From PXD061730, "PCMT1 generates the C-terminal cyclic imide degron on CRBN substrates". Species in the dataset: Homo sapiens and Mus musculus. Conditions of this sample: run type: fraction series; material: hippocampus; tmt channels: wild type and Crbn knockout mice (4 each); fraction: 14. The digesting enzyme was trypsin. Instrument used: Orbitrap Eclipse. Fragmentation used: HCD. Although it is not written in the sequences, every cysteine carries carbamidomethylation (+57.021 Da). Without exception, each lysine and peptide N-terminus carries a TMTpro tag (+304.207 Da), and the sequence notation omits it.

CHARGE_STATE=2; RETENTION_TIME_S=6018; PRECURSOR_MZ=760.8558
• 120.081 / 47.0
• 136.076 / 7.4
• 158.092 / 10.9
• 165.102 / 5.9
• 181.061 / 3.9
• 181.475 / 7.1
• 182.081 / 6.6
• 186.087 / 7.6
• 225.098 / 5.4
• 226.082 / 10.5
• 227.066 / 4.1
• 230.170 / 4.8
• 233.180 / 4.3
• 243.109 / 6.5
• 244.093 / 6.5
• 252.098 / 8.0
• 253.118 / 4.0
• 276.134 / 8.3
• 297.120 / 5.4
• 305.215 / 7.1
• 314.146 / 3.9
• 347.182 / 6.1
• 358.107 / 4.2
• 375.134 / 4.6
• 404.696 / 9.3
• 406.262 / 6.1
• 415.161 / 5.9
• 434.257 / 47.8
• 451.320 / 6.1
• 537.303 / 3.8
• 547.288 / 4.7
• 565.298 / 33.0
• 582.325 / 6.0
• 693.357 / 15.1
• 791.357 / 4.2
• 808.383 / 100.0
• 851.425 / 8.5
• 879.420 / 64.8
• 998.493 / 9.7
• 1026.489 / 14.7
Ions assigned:
  182.081 y(1)
  253.118 y(2)
  434.257 b(1)
  565.298 b(2)
  693.357 b(3)
  808.383 b(4)
  879.420 b(5)
  1026.489 b(6)
  547.288 b(2)-18
  791.357 b(4)-17
  406.262 a(1)
  537.303 a(2)
  851.425 a(5)
  998.493 a(6)
  158.092 NA-28 internal
  186.087 NA internal
  243.109 QN internal
  244.093 QD internal
  276.134 FQ internal
  314.146 QNA internal
  375.134 MQD internal
  120.081 imm(F)
  136.076 imm(Y)
  305.215 intact tag
First choice: EMQDAFQNAY
How sure: very high, 99%
Calculated monoisotopic mass: 1519.6938 Da | Cleavages seen: 8 of 9 | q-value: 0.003 | Measured neutral mass: 1519.697 Da | Specificity: one end was not made by the enzyme